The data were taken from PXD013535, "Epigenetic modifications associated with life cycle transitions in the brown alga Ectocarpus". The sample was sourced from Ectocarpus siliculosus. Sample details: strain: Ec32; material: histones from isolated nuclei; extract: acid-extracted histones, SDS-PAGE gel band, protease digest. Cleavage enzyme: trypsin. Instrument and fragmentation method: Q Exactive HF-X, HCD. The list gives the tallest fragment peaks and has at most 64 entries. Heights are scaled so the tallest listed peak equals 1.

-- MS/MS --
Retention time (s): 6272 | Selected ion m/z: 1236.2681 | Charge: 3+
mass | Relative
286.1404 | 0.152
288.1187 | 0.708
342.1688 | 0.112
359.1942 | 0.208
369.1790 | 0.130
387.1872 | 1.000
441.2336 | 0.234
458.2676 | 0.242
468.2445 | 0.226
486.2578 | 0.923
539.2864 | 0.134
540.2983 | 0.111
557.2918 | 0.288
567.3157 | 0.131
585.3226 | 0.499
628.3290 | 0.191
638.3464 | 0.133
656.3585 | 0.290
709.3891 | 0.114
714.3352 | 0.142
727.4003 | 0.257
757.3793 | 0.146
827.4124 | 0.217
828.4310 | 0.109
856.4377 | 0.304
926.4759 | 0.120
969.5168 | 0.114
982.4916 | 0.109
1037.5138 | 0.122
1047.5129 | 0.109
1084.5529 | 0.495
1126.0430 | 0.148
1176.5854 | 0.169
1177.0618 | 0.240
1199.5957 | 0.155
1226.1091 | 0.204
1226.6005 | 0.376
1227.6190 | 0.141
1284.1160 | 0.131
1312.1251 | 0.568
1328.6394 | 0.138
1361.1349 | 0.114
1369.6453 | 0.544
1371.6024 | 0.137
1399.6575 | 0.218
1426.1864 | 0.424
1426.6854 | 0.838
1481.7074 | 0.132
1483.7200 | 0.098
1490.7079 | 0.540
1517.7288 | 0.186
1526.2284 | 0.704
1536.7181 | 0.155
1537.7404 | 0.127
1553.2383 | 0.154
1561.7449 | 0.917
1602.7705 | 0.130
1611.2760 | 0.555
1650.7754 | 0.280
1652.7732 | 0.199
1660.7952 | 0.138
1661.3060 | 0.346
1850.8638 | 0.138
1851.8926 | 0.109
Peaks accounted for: 286.14 is GEV internal | 288.12 is b3 | 359.19 is a4 | 369.18 is b4-H2O | 387.19 is b4 | 468.24 is b5-H2O | 486.26 is b5 | 567.32 is b6-H2O | 585.32 is b6 | 638.35 is b7-H2O | 656.36 is b7 | 709.39 is b8-H2O | 714.34 is y5 | 727.40 is b8 | 827.41 is y6 | 856.44 is b9 | 926.48 is y7 | 969.52 is b10 | 982.49 is y17²⁺ | 1084.55 is b11 | 1126.04 is y20²⁺ | 1176.59 is y21²⁺ | 1199.60 is y10 | 1226.11 is y22²⁺ | 1226.60 is y22²⁺ iso1 | 1312.13 is b26²⁺ | 1328.64 is y11 | 1361.13 is y25-NH3²⁺ | 1369.65 is y25²⁺ | 1399.66 is y12 | 1426.19 is y26²⁺ | 1426.69 is y26²⁺ iso1 | 1481.71 is y27-H2O²⁺ | 1490.71 is y27²⁺ | 1517.73 is y28-NH3²⁺ | 1526.23 is y28²⁺ | 1536.72 is y13 | 1553.24 is b31-NH3²⁺ | 1561.74 is b31²⁺ | 1602.77 is b32-NH3²⁺ | 1611.28 is b32²⁺ | 1650.78 is y14 | 1660.80 is y31²⁺ | 1661.31 is y31²⁺ iso1 | 1850.86 is y16
ID: TGEVVVAAELDGDVTSAELTVNHAEDSAVLEVC(pam)HR
Estimated probability: 0.70
Competing matches: something unlisted, probability 0.30
Neutral mass: 3705.782 Da